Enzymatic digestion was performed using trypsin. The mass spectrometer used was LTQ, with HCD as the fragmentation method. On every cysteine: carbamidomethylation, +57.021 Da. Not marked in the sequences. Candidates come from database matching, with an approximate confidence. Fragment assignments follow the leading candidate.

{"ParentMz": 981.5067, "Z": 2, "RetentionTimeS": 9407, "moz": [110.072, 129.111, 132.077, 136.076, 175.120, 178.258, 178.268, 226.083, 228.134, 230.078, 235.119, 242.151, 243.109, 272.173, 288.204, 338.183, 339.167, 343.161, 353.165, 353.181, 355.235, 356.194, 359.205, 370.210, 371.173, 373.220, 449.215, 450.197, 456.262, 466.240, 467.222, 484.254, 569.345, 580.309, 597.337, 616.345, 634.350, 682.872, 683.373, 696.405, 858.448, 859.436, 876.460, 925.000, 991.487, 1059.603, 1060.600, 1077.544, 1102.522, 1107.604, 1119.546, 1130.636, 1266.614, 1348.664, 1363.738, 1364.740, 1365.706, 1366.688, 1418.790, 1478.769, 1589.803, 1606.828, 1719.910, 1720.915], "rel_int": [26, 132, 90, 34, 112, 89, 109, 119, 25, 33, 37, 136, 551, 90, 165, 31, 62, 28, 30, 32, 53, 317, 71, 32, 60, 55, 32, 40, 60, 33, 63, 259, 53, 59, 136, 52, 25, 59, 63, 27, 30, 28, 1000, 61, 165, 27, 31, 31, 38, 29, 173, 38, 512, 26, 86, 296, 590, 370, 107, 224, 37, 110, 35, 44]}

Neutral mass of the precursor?
With 1.00728 as the proton mass, (m/z − 1.00728) × 2 = 1960.999 Da.

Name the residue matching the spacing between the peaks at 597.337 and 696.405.
The two peaks differ by 99.068; this matches valine (V), residue mass 99.068.

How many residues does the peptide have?
Its length is 17 residues.

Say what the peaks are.
mz,ion
136.076,Y immonium
175.120,y1
226.083,b2-NH3
242.151,internal-QL
243.109,b2
272.173,y2
338.183,b3-H2O
339.167,b3-NH3
355.235,internal-LQI
356.194,b3
359.205,y3
370.210,internal-QLQ
466.240,b4-H2O
467.222,b4-NH3
484.254,b4
569.345,a5
580.309,b5-NH3
597.337,b5
616.345,y6
696.405,b6
858.448,y8-H2O
859.436,y8-NH3
876.460,y8
991.487,y9
1102.522,y10-NH3
1119.546,y10
1266.614,y11
1348.664,y12-NH3
1478.769,y13
1589.803,y14-NH3
1606.828,y14
1719.910,y15
1720.915,y15+i

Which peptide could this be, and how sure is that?
NQLQIVFQDPYGSLSPR 99%

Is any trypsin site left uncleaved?
There are none.